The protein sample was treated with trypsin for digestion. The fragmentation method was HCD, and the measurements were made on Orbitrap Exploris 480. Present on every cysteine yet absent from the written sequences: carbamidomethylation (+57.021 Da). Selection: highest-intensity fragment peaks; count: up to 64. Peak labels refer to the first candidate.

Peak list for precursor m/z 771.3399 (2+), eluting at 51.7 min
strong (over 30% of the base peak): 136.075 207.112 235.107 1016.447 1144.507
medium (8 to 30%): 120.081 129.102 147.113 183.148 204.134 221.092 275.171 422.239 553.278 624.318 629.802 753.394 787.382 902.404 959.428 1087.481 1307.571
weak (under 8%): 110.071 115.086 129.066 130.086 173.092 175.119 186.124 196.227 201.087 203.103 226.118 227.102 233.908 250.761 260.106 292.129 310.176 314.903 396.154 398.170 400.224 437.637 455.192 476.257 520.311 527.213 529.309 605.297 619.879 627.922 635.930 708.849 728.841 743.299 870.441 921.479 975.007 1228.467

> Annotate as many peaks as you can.
147.113 y(1) +K, 204.134 y(2) +G, 275.171 y(3) +A, 422.239 y(4) +F, 553.278 y(5) +M, 624.318 y(6) +A, 787.382 y(7) +Y, 902.404 y(8) +D, 959.428 y(9) +G, 1016.447 y(10) +G, 1087.481 y(11) +A, 1144.507 y(12) +G, 1307.571 y(13) +Y, 235.107 b(2) +SF, 398.170 b(3) +Y, 455.192 b(4) +G, 129.102 y(1)-H2O, 130.086 y(1)-NH3, 186.124 y(2)-H2O, 207.112 a(2), 129.066 int(GA), 221.092 int(YG), 292.129 int(YGA), 120.081 imm F, 136.075 imm Y

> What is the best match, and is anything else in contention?
SFYGAGGDYAMFAGK
Match probability: 99%

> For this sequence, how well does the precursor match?
The error is -0.3 ppm, given a calculated m/z of 771.3401.

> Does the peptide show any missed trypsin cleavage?
There are none.

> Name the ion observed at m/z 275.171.
The identity of the m/z 275.171 peak is y(3): the last 3 residues (AGK), charge 1+.